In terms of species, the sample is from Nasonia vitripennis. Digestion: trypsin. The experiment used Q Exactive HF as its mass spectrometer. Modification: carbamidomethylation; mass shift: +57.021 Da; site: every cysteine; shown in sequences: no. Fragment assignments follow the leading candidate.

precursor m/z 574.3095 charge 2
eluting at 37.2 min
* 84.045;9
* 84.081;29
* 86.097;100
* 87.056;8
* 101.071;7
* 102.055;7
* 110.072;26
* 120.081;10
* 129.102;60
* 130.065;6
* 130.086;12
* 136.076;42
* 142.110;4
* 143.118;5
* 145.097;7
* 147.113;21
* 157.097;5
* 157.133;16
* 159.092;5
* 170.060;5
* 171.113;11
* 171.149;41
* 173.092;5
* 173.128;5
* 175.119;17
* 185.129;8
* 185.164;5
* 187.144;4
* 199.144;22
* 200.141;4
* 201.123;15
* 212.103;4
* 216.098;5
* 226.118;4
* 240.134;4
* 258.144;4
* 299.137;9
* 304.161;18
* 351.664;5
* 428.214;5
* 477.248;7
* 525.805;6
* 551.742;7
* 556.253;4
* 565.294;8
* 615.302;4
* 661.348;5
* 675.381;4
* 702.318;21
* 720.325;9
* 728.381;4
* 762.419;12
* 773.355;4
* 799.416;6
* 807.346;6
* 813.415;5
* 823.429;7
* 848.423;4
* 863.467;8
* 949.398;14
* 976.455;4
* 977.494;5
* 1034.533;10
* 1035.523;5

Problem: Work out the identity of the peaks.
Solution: 84.08 (imm K-NH3), 86.10 (imm L/I), 87.06 (imm N), 129.10 (y1-H2O), 130.09 (y1-NH3), 143.12 (a2), 147.11 (y1), 171.11 (b2), 477.25 (y4), 675.38 (y6), 762.42 (y7), 863.47 (y8), 977.49 (y9), 1034.53 (y10)

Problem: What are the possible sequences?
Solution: IGNTSVVCGIK (0.99)
Probable second peptide in the scan: KLEEDIALSDDTNQK/3 at m/z 573.62, with 615.30 (b5), 728.38 (b6), 799.42 (b7), 807.35 (y7)